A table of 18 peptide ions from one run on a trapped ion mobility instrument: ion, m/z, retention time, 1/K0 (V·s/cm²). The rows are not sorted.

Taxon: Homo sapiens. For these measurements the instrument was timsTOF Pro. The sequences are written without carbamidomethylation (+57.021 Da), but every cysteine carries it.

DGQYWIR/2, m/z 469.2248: 44.1 min, 1/K0 0.805
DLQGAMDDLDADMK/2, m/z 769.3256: 70.0 min, 1/K0 1.031
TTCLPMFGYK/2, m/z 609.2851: 60.1 min, 1/K0 0.896
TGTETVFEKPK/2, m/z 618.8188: 25.5 min, 1/K0 0.940
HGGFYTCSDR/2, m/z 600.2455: 17.9 min, 1/K0 0.897
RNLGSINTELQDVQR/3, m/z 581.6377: 43.7 min, 1/K0 0.813
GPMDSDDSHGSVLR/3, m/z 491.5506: 29.8 min, 1/K0 0.805
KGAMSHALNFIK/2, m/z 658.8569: 35.3 min, 1/K0 0.970
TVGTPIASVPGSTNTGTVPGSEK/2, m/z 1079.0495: 50.7 min, 1/K0 1.169
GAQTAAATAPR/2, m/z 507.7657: 13.0 min, 1/K0 0.859
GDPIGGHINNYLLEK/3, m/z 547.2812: 54.2 min, 1/K0 0.806
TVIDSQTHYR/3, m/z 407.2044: 23.4 min, 1/K0 0.761
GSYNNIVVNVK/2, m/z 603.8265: 43.1 min, 1/K0 0.935
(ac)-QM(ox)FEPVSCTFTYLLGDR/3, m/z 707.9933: 77.3 min, 1/K0 0.886
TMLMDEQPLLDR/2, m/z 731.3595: 64.5 min, 1/K0 1.017
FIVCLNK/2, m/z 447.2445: 47.9 min, 1/K0 0.788
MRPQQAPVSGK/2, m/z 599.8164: 15.3 min, 1/K0 0.898
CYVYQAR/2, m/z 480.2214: 24.2 min, 1/K0 0.853